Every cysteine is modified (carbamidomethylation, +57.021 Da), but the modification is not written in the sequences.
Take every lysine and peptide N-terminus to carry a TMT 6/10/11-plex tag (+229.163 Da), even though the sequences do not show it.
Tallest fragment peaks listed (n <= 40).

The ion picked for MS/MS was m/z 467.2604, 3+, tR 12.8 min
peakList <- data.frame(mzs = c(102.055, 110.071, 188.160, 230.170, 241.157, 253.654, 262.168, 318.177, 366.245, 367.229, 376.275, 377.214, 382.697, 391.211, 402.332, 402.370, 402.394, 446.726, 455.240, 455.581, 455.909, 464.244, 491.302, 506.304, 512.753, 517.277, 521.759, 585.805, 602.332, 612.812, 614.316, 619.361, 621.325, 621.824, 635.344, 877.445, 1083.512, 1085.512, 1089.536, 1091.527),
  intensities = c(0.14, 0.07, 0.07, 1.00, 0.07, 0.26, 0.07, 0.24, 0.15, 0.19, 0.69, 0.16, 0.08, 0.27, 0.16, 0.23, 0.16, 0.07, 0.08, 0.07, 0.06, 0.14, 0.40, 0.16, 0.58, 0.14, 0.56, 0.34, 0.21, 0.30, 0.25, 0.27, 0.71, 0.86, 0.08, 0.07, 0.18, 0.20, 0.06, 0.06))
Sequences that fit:
#1 HREEQDK (confident)
Theoretical neutral mass: 1398.7621 Da
Precursor error: -2.0 ppm
Bonds covered: 5 of 6
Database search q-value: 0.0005
Protein: Cyclin-dependent kinase 11B (Cdk11b, D4A3G2)
Location: 137-143
Protein's organism: Rattus norvegicus
Measured neutral mass: 1398.759 Da
Explained peaks:
230.170 → cleaved tag
376.275 → y1
512.753 → b6 2+
491.302 → y2
619.361 → y3
391.211 → b4 2+
253.654 → b2-NH3 2+
318.177 → b3-NH3 2+
602.332 → y3-NH3
367.229 → b1
506.304 → b2-NH3
517.277 → y6 2+
102.055 → imm E
635.344 → b3-NH3
455.240 → b5 2+
382.697 → b4-NH3 2+
877.445 → y5
110.071 → imm H
446.726 → b5-NH3 2+
262.168 → b2 2+

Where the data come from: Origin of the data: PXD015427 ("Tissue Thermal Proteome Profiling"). Organism of origin: Rattus norvegicus. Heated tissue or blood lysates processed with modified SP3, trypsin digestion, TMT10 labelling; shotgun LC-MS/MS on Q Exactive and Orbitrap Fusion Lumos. Protease used: trypsin. Fragmentation type: HCD.